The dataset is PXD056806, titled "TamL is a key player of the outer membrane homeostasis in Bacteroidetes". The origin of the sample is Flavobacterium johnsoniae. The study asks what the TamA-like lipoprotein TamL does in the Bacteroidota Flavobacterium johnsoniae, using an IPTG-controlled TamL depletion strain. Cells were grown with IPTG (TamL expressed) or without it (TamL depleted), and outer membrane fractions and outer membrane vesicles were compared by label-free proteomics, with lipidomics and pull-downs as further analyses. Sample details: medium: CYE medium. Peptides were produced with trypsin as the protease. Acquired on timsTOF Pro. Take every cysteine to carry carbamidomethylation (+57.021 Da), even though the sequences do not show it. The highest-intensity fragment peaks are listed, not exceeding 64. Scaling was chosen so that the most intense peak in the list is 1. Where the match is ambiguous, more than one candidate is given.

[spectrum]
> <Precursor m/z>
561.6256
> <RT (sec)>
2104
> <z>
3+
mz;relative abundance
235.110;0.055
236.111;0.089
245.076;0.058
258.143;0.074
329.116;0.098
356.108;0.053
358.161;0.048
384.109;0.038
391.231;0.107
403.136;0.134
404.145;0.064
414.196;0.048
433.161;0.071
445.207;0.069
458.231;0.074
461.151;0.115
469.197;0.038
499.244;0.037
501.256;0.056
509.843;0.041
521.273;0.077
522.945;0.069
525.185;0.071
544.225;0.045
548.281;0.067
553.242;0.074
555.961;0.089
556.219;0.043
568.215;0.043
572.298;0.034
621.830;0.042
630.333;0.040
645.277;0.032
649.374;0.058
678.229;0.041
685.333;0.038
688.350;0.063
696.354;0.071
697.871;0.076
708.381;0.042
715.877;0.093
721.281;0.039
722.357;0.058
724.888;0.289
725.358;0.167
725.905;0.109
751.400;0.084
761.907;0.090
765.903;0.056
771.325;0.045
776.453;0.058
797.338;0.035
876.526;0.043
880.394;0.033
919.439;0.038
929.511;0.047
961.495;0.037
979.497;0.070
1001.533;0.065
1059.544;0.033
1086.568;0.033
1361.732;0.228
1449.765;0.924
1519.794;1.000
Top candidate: YASEDEIVKKEPFK (probable)
Modified residues: none
Molecular formula: C77H119N17O25
Error: -0.8 ppm
Bonds covered: 5 of 13
Organism: Flavobacterium johnsoniae
Peak identities: 235.110 (b2) | 358.161 (internal DEI) | 391.231 (y3) | 461.151 (internal SEDE) | 555.961 (p-NH3+++) | 715.877 (y12-H2O++) | 724.888 (y12++) | 751.400 (y13-H2O++) | 776.453 (y6) | 1361.732 (y11) | 1519.794 (y13)